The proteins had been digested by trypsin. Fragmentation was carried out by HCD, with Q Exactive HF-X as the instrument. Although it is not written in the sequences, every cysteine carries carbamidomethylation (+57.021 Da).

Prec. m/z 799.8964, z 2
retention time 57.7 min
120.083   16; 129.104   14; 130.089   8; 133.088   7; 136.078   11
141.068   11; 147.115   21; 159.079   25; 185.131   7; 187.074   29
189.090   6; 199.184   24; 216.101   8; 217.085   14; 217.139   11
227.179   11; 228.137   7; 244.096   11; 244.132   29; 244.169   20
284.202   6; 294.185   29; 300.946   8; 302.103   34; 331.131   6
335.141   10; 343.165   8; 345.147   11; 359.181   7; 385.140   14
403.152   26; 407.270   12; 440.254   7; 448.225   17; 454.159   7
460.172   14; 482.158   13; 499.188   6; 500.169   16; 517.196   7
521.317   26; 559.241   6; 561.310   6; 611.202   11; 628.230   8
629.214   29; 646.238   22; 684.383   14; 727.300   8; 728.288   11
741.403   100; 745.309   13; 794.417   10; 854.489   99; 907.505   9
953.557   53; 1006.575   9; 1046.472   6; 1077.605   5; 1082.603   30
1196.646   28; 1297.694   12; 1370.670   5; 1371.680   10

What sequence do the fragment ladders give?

The neutral mass calculated from the precursor m/z 799.8964 and charge 2+ is 1597.778 Da.

Beginning at water plus a proton (19.018), read the y ions from the C-terminus:
y1 147.115: +128.097 = K
y2 294.185: +147.070 = F
y3 407.270: +113.085 = L/I
y4 521.317: +114.047 = N
y5 684.383: +163.066 = Y
y6 741.403: +57.020 = G
y7 854.489: +113.086 = L/I
y8 953.557: +99.068 = V
y9 1082.603: +129.046 = E
y10 1196.646: +114.043 = N
y11 1297.694: +101.048 = T
From the last y ion up to MH+: 301.09 = a gap (could be D + W, in either order)

We read the b series from the N-terminus, starting from a proton (1.007):
b? 187.074: +186.067 = a gap (could be W, or A + D, or E + G, in either order)
b? 302.103: +115.029 = D
b? 403.152: +101.049 = T
b? 517.196: +114.044 = N
b? 646.238: +129.042 = E
b? 745.309: +99.071 = V

The steps fix (186.067 Da)DTNEVLGYNLFK, where a mass stands for residues that they leave open. Any L could be I.

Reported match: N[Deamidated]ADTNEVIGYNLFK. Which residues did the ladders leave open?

186.067: N[Deamidated]A, 186.064 by calculation
Its calculated mass is 1597.762 Da, and the precursor gives 1597.778.

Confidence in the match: 99%
Fragment matches: 120.083: imm F; 129.104: y1-H2O; 130.089: y1-NH3; 136.078: imm Y; 147.115: y1; 159.079: a2; 187.074: b2; 189.090: internal-DT-CO; 216.101: internal-TN; 217.085: internal-DT; 228.137: internal-NL; 244.096: internal-NE; 294.185: y2; 302.103: b3; 331.131: internal-DTN; 335.141: internal-GYN; 343.165: internal-NEV; 345.147: internal-TNE; 385.140: b4-H2O; 403.152: b4; 407.270: y3; 448.225: internal-IGYN; 460.172: internal-DTNE; 499.188: b5-H2O; 500.169: b5-NH3; 517.196: b5; 521.317: y4; 628.230: b6-H2O; 629.214: b6-NH3; 646.238: b6; 684.383: y5; 727.300: b7-H2O; 728.288: b7-NH3; 741.403: y6; 745.309: b7; 854.489: y7; 953.557: y8; 1082.603: y9; 1196.646: y10; 1297.694: y11